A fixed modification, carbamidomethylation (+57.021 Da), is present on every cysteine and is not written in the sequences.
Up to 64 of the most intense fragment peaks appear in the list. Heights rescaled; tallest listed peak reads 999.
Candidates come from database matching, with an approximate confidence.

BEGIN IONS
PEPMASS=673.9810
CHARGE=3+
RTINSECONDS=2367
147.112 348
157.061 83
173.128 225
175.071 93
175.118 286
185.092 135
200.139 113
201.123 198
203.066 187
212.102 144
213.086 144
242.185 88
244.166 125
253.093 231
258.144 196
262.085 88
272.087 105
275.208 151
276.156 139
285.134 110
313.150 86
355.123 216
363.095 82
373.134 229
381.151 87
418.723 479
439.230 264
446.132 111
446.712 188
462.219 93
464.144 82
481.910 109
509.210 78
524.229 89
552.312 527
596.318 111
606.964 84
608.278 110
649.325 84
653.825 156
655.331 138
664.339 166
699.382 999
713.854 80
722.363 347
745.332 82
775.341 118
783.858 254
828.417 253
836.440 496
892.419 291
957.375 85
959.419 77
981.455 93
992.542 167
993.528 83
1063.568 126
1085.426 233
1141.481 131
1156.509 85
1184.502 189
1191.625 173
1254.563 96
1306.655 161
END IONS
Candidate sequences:
1) SDCTIHDGAAGVHFIYTR | 99%
Modifications: only the fixed ones | Formula: C87H130N26O28S | Theoretical neutral mass: 2018.9269 Da | Error: -2.8 ppm | Intensity explained: 53%
Identified fragments: a2 (175.071) | y1 (175.118) | b2 (203.066) | int. HD (253.093) | int. CT (262.085) | int. HF (285.134) | b3 (363.095) | int. HDGA (381.151) | y6^2+ (418.723) | y3 (439.230) | b4-H2O (446.132) | b4 (464.144) | y4 (552.312) | y11^2+ (596.318) | y12^2+ (653.825) | y5 (699.382) | y13-NH3^2+ (713.854) | y13^2+ (722.363) | y6 (836.440) | b9 (957.375) | y8 (992.542) | y9 (1063.568) | b11 (1085.426) | a12 (1156.509) | b12 (1184.502) | y11 (1191.625) | y12 (1306.655)

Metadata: Taxon: Homo sapiens. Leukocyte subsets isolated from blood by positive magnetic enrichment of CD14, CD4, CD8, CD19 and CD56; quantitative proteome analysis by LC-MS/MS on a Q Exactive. Fragmentation by HCD.